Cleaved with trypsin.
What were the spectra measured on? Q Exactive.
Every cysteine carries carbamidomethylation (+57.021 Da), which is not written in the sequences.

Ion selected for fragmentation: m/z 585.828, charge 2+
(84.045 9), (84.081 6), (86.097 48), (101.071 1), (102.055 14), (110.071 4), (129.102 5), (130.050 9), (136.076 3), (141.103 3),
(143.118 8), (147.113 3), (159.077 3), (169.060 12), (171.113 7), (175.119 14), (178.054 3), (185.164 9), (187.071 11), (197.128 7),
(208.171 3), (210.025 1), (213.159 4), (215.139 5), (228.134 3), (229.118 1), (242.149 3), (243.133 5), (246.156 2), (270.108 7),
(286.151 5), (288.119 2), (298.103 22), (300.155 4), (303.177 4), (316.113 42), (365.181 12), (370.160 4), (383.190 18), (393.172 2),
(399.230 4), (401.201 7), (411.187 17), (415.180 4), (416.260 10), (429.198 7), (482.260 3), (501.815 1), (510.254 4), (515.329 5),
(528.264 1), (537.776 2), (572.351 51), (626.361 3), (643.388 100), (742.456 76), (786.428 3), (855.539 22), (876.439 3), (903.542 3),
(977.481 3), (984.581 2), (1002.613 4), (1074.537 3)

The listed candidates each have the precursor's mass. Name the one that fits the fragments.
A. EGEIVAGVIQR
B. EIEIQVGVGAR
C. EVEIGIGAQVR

The answer is A, EGEIVAGVIQR. Per candidate, the matched b and y ions number 13 for A, 4 for B and 4 for C.

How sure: 99%
Assigned peaks:
imm. E-H2O	84.045
imm. L/I	86.097
imm. Q	101.071
a1	102.055
internal-VA-CO	143.118
a2	159.077
b2-H2O	169.060
internal-VA	171.113
y1	175.119
internal-IV-CO	185.164
b2	187.071
internal-IV	213.159
internal-EI-CO	215.139
internal-VAG	228.134
internal-IQ	242.149
internal-EI	243.133
y2-NH3	286.151
a3	288.119
b3-H2O	298.103
internal-GEI	300.155
y2	303.177
b3	316.113
y3-NH3	399.230
a4	401.201
b4-H2O	411.187
y3	416.260
b4	429.198
b5-H2O	510.254
y4	515.329
b5	528.264
y5	572.351
y6-NH3	626.361
y6	643.388
y7	742.456
y8	855.539
y9	984.581